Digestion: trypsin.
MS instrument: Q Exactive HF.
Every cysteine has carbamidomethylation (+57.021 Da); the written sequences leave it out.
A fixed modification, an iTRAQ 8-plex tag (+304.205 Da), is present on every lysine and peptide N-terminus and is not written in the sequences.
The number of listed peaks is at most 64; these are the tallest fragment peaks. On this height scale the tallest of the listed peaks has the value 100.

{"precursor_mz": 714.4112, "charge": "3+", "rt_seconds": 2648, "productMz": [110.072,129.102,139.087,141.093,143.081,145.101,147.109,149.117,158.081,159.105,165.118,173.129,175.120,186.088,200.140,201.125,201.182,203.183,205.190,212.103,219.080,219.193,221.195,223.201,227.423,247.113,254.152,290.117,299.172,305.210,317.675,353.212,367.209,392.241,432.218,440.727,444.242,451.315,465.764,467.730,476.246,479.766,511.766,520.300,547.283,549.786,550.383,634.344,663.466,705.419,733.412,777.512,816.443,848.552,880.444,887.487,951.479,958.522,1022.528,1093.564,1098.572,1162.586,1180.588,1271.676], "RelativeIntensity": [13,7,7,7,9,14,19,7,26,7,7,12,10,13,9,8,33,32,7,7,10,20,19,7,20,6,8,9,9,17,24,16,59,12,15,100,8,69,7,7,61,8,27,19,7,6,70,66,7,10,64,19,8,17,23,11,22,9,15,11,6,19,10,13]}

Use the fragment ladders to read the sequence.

The 3+ precursor at m/z 714.4112 corresponds to a neutral mass of 2140.212 Da.

The y ladder begins at 19.018 (water plus a proton) and is read from the C-terminus:
y1 451.315: +432.297 = K(+304.21)
y2 550.383: +99.068 = V
y3 663.466: +113.083 = L/I
y4 777.512: +114.046 = N
y5 848.552: +71.040 = A
From the last y ion to the whole peptide (MH+): 1292.67 = residues not identified by this step

b ladder from the N-terminus, baseline proton = 1.007:
b1 392.241: +391.234 = S with the terminal +304.21
b2 520.300: +128.059 = Q
b3 634.344: +114.044 = N
b4 733.412: +99.068 = V
b5 880.444: +147.032 = M(+15.99)
b6 951.479: +71.035 = A
b7 1022.528: +71.049 = A
b8 1093.564: +71.036 = A
b9 1180.588: +87.024 = S

Joining the ladders at b 1180.588 and y 848.552: 113.09 = L/I

The peptide SQNVM[+15.9949]AAASIANIVK is the match, with a theoretical mass of 2140.214 Da. The ladders do not distinguish L from I.

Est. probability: 99%
Peak annotations: 550.383 y(2) | 451.315 y(1) | 634.344 b(3) | 733.412 b(4) | 880.444 b(5) | 951.479 b(6) | 1162.586 b(9)-H2O | 520.300 b(2) | 777.512 y(4) | 848.552 y(5) | 305.210 intact tag | 1022.528 b(7) | 392.241 b(1) | 1093.564 b(8) | 887.487 b(6)-CH4SO | 1180.588 b(9) | 705.419 a(4) | 299.172 internal IAN | 290.117 internal M[+15.9949]AA | 958.522 b(7)-CH4SO | 816.443 b(5)-CH4SO | 663.466 y(3)